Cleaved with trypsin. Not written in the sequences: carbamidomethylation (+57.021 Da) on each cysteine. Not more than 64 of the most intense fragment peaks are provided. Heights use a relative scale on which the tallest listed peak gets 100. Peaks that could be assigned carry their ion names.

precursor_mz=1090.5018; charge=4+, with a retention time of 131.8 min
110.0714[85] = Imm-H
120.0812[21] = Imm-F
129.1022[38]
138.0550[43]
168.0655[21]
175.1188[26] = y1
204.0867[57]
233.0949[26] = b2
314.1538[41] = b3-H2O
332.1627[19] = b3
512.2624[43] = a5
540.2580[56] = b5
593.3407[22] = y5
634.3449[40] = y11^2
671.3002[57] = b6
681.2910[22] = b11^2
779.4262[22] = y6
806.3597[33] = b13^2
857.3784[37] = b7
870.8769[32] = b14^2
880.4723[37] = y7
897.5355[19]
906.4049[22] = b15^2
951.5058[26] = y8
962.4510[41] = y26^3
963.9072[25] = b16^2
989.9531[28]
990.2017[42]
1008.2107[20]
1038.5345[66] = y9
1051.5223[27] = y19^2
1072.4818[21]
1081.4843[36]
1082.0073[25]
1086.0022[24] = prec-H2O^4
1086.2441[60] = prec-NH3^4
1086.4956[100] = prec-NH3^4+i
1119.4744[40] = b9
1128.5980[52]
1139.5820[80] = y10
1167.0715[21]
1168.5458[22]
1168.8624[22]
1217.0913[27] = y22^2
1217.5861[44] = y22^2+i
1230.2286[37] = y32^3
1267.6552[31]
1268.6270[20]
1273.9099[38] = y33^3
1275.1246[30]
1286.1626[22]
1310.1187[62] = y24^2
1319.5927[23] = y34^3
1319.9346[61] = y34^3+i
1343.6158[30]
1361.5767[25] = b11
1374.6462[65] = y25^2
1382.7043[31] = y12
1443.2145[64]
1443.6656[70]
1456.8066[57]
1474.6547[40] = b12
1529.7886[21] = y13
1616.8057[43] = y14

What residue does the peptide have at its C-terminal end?
Arginine, symbol R.

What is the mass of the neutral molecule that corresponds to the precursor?
4357.978 Da, where the mass equals 4 times (m/z − 1.00728).

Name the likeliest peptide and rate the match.
MTVAHMWFDNQIHEADTTENQSGVSFDKTSATWFALSR
Chance of being right: 99%

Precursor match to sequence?
Against the calculated m/z of 1090.5022, the error is -0.4 ppm.

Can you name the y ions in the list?
y1, y5, y6, y7, y8, y9, y10, y11, y12, y13, y14, y19, y22, y24, y25, y26, y32, y33 and y34.

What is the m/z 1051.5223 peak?
The signal at m/z 1051.5223 corresponds to y19^2, namely the last 19 residues (NQSGVSFDKTSATWFALSR), charge 2+.

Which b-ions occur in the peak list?
b2, b3, b5, b6, b7, b9, b11, b12, b13, b14, b15 and b16.